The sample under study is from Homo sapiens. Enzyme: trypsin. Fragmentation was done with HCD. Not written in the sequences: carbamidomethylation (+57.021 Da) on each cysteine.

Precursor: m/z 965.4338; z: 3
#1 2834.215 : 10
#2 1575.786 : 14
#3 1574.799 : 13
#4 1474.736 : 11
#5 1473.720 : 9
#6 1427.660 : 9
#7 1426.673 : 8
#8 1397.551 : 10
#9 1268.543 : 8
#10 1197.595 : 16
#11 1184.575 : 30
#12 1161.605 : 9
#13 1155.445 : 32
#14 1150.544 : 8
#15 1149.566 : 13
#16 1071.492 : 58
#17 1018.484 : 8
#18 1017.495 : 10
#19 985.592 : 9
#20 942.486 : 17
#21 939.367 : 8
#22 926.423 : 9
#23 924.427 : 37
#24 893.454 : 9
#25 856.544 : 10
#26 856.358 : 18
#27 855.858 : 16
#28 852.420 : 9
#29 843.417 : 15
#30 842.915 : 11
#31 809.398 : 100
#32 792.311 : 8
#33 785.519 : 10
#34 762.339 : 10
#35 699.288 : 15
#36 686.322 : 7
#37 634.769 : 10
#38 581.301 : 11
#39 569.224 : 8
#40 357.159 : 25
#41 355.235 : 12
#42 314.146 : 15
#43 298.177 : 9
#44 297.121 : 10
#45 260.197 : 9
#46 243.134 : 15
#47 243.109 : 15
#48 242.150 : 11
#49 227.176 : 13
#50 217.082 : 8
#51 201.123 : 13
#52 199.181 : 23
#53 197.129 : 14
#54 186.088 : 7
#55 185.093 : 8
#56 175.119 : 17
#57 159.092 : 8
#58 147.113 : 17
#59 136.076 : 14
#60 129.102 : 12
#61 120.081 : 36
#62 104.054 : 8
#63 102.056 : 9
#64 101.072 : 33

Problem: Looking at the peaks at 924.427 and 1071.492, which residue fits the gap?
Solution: Measured gap 147.065 versus residue mass 147.068: a match to phenylalanine (F).

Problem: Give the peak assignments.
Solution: y1+ +R 175.12, y5+ 581.30, y7+ +PM 809.40, y8+ +D 924.43, y9+ +F 1071.49, y10+ +L 1184.58, y12+ +NQ 1426.67, b3+ +CPV 357.16, b7+ 792.31, b8+ +F 939.37, b10+ +TD 1155.45, b11+ +L 1268.54, b12+ +E 1397.55, AN internal 186.09, PV internal 197.13, TD internal 217.08, QL internal 242.15, NQ internal 243.11, LE internal 243.13, ANQ internal 314.15, Q immonium 101.07, E immonium 102.06, M immonium 104.05, F immonium 120.08

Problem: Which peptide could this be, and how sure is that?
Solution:
* CPVCSSTFTDLEANQLFDPMTGTFR - firm

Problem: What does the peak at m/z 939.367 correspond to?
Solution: That peak, m/z 939.367, is b8+: the first 8 residues (CPVCSSTF), charge 1+.

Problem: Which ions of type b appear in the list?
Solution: b3, b7, b8, b10, b11 and b12.

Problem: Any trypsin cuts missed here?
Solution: No missed sites.

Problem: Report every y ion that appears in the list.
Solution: y1, y5, y7, y8, y9, y10 and y12.